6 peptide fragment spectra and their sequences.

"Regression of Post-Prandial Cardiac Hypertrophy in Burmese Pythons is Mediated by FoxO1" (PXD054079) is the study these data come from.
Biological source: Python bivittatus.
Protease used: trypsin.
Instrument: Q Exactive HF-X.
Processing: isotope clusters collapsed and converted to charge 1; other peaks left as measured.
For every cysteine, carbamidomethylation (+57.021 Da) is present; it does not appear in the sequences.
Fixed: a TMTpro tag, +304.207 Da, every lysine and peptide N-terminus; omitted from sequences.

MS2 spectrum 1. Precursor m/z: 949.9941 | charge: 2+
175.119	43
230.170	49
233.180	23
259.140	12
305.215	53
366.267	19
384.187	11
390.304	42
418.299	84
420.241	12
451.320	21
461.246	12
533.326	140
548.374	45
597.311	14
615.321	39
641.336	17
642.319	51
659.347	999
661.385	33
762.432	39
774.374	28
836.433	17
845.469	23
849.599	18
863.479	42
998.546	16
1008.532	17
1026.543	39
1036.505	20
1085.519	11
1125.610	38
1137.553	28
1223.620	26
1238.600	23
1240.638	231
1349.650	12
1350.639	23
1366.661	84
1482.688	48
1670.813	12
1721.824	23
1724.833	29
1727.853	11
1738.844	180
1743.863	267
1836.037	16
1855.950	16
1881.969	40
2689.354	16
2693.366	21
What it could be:
1) LDQTTYVDPTGQTR | almost certain
Modifications: only the fixed ones | Elemental formula: C75[13C]7H132N20[15N]2O29 | Theoretical neutral mass: 1897.9706 Da | Share of listed intensity explained: 69% | Observed mass: 1897.974 Da
What each peak is: y1+ = 175.119, y4+ = 461.246, y6+ = 659.347, y7+ = 774.374, y9+ = 1036.505, y10+ = 1137.553, y11+ = 1238.600, y12+ = 1366.661, b1+ = 418.299, b2+ = 533.326, b3+ = 661.385, b4+ = 762.432, b5+ = 863.479, b6+ = 1026.543, b7+ = 1125.610, b8+ = 1240.638, y2-NH3+ = 259.140, y6-H2O+ = 641.336, y6-NH3+ = 642.319, b5-H2O+ = 845.469, b6-H2O+ = 1008.532, b8-NH3+ = 1223.620, a1+ = 390.304, a6+ = 998.546, PTGQ internal = 384.187, tag ion = 305.215

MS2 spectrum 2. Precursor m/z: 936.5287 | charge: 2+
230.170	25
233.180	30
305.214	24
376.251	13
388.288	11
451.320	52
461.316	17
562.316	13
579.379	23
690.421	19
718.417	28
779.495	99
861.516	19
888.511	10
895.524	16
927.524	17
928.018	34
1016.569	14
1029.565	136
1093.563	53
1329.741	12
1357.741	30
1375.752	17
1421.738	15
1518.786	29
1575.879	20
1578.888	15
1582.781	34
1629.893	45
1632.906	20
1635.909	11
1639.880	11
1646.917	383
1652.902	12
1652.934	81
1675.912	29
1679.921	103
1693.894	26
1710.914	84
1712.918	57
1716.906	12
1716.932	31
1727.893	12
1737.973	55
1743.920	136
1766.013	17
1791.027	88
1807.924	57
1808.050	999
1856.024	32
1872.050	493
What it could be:
1) RQEM[+15.9949]LDSLQK | highly likely
Modifications: oxidation on M4 | Elemental formula: C67[13C]14H140N18[15N]4O25S | Theoretical neutral mass: 1871.0432 Da | Share of listed intensity explained: 29% | Observed mass: 1871.043 Da
What each peak is: y1+ = 451.320, y2+ = 579.379, y4+ = 779.495, b1+ = 461.316, b3+ = 718.417, b6+ = 1093.563, b9+ = 1421.738, b6-CH4SO+ = 1029.565, b9-CH4SO+ = 1357.741, a3+ = 690.421, parent-H2O++ = 927.524, parent-NH3++ = 928.018, parent+ = 1872.050, tag ion = 305.214

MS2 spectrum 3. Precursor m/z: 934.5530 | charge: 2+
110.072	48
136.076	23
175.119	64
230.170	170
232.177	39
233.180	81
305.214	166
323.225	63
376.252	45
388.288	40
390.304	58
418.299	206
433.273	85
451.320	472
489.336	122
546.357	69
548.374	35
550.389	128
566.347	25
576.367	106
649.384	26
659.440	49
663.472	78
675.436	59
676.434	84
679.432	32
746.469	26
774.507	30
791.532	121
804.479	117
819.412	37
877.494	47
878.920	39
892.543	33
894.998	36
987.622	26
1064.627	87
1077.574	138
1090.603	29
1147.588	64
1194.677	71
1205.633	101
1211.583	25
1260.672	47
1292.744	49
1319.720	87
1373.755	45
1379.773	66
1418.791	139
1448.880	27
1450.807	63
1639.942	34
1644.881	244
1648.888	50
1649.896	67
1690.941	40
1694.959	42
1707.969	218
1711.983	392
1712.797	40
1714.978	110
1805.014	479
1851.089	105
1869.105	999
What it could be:
1) LASVEGTDQLVK | almost certain
Modifications: only the fixed ones | Elemental formula: C70[13C]14H144N16[15N]4O26 | Theoretical neutral mass: 1867.0912 Da | Share of listed intensity explained: 33% | Observed mass: 1867.091 Da
What each peak is: y1+ = 451.320, y2+ = 550.389, y3+ = 663.472, y4+ = 791.532, y7+ = 1064.627, y9+ = 1292.744, y10+ = 1379.773, y11+ = 1450.807, b1+ = 418.299, b2+ = 489.336, b3+ = 576.367, b4+ = 675.436, b5+ = 804.479, b8+ = 1077.574, b9+ = 1205.633, y4-NH3+ = 774.507, a1+ = 390.304, a3+ = 548.374, tag ion = 305.214

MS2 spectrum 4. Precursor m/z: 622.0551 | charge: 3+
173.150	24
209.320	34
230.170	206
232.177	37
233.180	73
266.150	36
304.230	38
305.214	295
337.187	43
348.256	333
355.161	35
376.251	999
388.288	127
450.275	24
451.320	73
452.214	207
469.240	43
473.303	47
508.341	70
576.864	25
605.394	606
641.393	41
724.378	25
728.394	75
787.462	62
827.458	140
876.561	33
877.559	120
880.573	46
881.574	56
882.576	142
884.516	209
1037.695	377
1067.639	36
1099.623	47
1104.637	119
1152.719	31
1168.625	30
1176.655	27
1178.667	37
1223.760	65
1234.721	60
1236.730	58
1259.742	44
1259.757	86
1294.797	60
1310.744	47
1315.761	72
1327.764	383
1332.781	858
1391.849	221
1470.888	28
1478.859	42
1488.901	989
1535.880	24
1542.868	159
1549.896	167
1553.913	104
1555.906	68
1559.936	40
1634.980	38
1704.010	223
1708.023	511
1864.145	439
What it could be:
1) APPAADKPGK | almost certain
Modifications: only the fixed ones | Elemental formula: C66[13C]21H145N15[15N]6O22 | Theoretical neutral mass: 1863.1400 Da | Share of listed intensity explained: 56% | Observed mass: 1863.143 Da
What each peak is: y1+ = 451.320, y2+ = 508.341, y3+ = 605.394, y4+ = 1037.695, y5+ = 1152.719, y5++ = 576.864, y6+ = 1223.760, y7+ = 1294.797, y8+ = 1391.849, y9+ = 1488.901, b1+ = 376.251, b2+ = 473.303, b4+ = 641.393, b6+ = 827.458, b7+ = 1259.757, y9-H2O+ = 1470.888, a1+ = 348.256, parent+ = 1864.145, PPA internal = 266.150, PPAA internal = 337.187, PAAD internal = 355.161, PPAAD internal = 452.214, PAADK internal = 787.462, PPAADK internal = 884.516, tag ion = 305.214

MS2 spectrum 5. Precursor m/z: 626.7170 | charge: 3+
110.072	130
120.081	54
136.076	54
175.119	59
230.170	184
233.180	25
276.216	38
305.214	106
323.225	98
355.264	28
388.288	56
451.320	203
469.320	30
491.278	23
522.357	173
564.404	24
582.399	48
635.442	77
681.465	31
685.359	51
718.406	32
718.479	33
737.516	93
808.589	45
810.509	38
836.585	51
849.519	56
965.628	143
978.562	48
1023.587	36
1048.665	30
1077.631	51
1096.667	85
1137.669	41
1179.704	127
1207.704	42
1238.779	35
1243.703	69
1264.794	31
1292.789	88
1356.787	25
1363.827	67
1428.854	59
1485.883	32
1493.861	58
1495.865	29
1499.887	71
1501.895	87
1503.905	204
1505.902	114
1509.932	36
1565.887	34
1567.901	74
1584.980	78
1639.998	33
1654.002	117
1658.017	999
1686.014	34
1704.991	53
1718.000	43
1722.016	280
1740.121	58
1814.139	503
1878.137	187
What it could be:
1) KVEMM[+15.9949]IAK | highly likely
2) KVEM[+15.9949]MIAK | less likely
Modifications: oxidation on M5 | Elemental formula: C65[13C]21H151N13[15N]6O21S2 | Theoretical neutral mass: 1877.1300 Da | Share of listed intensity explained: 29% | Observed mass: 1877.129 Da
What each peak is (first sequence): y1+ = 451.320, y2+ = 522.357, y3+ = 635.442, b1+ = 737.516, b2+ = 836.585, b3+ = 965.628, b4+ = 1096.667, b5+ = 1243.703, b6+ = 1356.787, y4-CH4SO+ = 718.479, y5-CH4SO+ = 849.519, y6-CH4SO+ = 978.562, y7-CH4SO+ = 1077.631, b5-CH4SO+ = 1179.704, b6-CH4SO+ = 1292.789, b7-CH4SO+ = 1363.827, a2+ = 808.589, parent+ = 1878.137, tag ion = 305.214

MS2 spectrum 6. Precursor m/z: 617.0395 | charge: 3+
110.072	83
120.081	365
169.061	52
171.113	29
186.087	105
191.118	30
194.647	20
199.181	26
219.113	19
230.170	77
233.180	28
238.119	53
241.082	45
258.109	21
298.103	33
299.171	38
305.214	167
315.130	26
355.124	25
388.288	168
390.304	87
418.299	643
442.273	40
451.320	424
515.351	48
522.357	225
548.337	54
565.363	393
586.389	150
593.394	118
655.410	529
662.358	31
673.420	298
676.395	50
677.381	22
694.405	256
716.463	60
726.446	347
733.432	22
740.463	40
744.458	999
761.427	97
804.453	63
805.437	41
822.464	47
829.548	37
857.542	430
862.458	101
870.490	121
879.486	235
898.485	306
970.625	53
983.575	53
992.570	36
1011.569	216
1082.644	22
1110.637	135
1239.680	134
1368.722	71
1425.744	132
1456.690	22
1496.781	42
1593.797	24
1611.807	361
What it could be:
1) LPASALLGQENK | almost certain
Modifications: only the fixed ones | Elemental formula: C70[13C]14H143N17[15N]4O24 | Theoretical neutral mass: 1848.0966 Da | Share of listed intensity explained: 64% | Observed mass: 1848.097 Da
What each peak is: y1+ = 451.320, y2+ = 565.363, y3+ = 694.405, y4+ = 822.464, y5+ = 879.486, y6+ = 992.570, b1+ = 418.299, b2+ = 515.351, b3+ = 586.389, b4+ = 673.420, b5+ = 744.458, b6+ = 857.542, b7+ = 970.625, y2-NH3+ = 548.337, y3-H2O+ = 676.395, y3-NH3+ = 677.381, y4-H2O+ = 804.453, y4-NH3+ = 805.437, y5-NH3+ = 862.458, b4-H2O+ = 655.410, b5-H2O+ = 726.446, a1+ = 390.304, a5+ = 716.463, a6+ = 829.548, LG internal = 171.113, GQ internal = 186.087, QE internal = 258.109, LGQ internal = 299.171, GQE internal = 315.130, tag ion = 305.214